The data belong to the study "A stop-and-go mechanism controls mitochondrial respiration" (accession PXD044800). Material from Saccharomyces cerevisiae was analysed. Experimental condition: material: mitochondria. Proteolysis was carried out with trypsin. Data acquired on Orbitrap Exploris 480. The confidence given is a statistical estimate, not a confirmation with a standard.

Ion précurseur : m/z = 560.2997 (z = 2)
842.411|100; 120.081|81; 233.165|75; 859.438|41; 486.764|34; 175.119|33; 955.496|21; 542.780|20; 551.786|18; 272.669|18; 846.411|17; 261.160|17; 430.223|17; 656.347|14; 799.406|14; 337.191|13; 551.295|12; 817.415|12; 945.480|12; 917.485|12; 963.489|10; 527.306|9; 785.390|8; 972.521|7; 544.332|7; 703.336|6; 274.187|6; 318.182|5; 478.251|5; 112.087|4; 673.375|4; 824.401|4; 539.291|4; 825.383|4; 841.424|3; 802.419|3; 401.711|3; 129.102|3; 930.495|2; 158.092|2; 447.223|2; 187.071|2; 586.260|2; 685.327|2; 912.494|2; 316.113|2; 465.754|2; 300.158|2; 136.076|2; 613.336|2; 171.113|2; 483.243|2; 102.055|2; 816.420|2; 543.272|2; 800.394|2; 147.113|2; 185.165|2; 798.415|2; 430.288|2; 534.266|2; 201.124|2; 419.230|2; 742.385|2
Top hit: FLGEENRVR [very high]
Mods: none
Formula: C48H78N16O15
Theoretical neutral mass: 1118.5833 Da
Precursor error: +1.4 ppm
Matched intensity: 85%
Bond coverage: 8 of 8
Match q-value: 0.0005
Neutral mass: 1118.585 Da
Identified fragments: 175.119 is y1, 274.187 is y2, 430.288 is y3, 544.332 is y4, 272.669 is y4 2+, 673.375 is y5, 337.191 is y5 2+, 802.419 is y6, 401.711 is y6 2+, 859.438 is y7, 430.223 is y7 2+, 972.521 is y8, 486.764 is y8 2+, 261.160 is b2, 318.182 is b3, 447.223 is b4, 846.411 is b7, 945.480 is b8, 158.092 is y1-NH3, 527.306 is y4-NH3, 656.347 is y5-NH3, 785.390 is y6-NH3, 841.424 is y7-H2O, 842.411 is y7-NH3, 955.496 is y8-NH3, 478.251 is y8-NH3 2+, 233.165 is a2, 419.230 is a4, 917.485 is a8, 551.295 is parent-H2O 2+, 551.786 is parent-NH3 2+, 171.113 is internal LG, 187.071 is internal GE, 300.158 is internal LGE, 316.113 is internal GEE, 102.055 is imm(E), 112.087 is imm(R-NH3), 120.081 is imm(F)